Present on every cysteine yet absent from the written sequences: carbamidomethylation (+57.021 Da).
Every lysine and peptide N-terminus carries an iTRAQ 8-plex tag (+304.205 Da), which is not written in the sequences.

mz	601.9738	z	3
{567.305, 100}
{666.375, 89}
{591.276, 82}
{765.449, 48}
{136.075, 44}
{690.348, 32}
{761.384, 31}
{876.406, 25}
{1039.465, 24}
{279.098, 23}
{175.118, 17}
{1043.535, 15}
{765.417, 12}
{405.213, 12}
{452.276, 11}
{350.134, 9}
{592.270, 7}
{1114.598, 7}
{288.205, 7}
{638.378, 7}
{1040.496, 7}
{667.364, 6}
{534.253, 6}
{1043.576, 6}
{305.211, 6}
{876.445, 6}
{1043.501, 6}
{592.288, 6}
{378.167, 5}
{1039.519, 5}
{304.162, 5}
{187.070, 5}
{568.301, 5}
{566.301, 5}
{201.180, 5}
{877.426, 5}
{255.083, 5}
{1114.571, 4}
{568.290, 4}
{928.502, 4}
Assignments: 175.118 -> y1; 304.162 -> y2; 405.213 -> y3; 534.253 -> y4; 591.276 -> y5; 690.348 -> y6; 761.384 -> y7; 876.406 -> y8; 1039.465 -> y9; 452.276 -> b1; 567.305 -> b2; 666.375 -> b3; 765.449 -> b4; 928.502 -> b5; 1043.535 -> b6; 1114.571 -> b7; 638.378 -> a3; 187.070 -> int DA; 279.098 -> int YD; 350.134 -> int YDA; 378.167 -> int VYD; 136.075 -> imm(Y); 305.211 -> tag ion
ID: FDVVYDAVGETER (very high, 99%)
Modifications: only the fixed ones | Theoretical neutral mass: 1802.8993 Da | Precursor mass error: +0.1 ppm | Backbone bonds with an ion: 12 of 12 | Neutral mass: 1802.900 Da

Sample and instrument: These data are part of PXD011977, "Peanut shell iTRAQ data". This sample is of Arachis hypogaea origin. The sample: run type: fraction series; material: shell; extract: high-pH reversed-phase peptide fraction; itraq channels: mixed treatment conditions. Proteins were cut into peptides with trypsin. The experiment used TripleTOF 5600 as its mass spectrometer.